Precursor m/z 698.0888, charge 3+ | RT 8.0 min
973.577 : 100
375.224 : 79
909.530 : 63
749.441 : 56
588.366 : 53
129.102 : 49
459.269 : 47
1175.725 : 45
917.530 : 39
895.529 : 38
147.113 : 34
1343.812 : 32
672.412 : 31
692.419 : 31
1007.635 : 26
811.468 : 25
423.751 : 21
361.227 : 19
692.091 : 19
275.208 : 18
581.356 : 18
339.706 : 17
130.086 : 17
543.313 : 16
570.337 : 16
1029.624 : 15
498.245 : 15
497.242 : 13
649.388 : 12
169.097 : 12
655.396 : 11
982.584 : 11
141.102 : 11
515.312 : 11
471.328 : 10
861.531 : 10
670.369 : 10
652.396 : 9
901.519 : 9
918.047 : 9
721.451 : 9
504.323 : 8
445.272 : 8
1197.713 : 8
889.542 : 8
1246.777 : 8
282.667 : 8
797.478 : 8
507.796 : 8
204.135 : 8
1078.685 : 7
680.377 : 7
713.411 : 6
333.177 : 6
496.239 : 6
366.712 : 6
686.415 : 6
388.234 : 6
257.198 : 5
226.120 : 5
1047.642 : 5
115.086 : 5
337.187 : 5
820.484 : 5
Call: KRAPQPAPAPAPSRPVPVKK (confidence 0.99)
Calculated monoisotopic mass: 2091.2429 Da; Precursor mass error: +0.8 ppm; Share of listed intensity explained: 80%; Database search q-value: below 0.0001; Protein match: Translation initiation factor IF-2 (infB, B2UQQ3); Protein positions: 25-44; Taxon: Akkermansia muciniphila
Marked peaks:
| m/z | ion |
|---|---|
| 973.577 | b19++ |
| 375.224 | b7++ |
| 909.530 | b18++ |
| 749.441 | b7 |
| 588.366 | y11++ |
| 129.102 | y1-H2O |
| 459.269 | b9++ |
| 1175.725 | y11 |
| 917.530 | b9 |
| 895.529 | y18-H2O++ |
| 147.113 | y1 |
| 1343.812 | y13 |
| 672.412 | y13++ |
| 692.419 | precursor-NH3+++ |
| 1007.635 | y9 |
| 811.468 | b16++ |
| 423.751 | b8++ |
| 692.091 | precursor-H2O+++ |
| 275.208 | y2 |
| 581.356 | b5 |
| 339.706 | b6++ |
| 130.086 | y1-NH3 |
| 543.313 | b11++ |
| 169.097 | internal AP |
| 982.584 | y19++ |
| 141.102 | internal AP-CO |
| 471.328 | y4 |
| 721.451 | a7 |
| 504.323 | y9++ |
| 889.542 | a9 |
| 282.667 | b5-NH3++ |
| 507.796 | b10++ |
| 713.411 | b14++ |
| 366.712 | b7-NH3++ |
| 257.198 | y2-H2O |
| 226.120 | internal PQ |
| 337.187 | internal PAPA |
| 820.484 | y16++ |

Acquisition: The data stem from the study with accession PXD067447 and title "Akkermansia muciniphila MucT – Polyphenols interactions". The sample comes from Akkermansia muciniphila ATCC BAA-835. Cell pellets lysed by sonication in Tris buffer, proteins reduced, alkylated and trypsin digested; peptides analysed by nanoLC-MS/MS on an nLC1000 with an Orbitrap Exploris 480. The sample: strain: MucT (ATCC BAA-835); material: cells; medium: basal medium; treatment: vehicle control; time: 21 h. Peptides were generated by digestion with trypsin. Data were collected with HCD fragmentation on Orbitrap Exploris 480.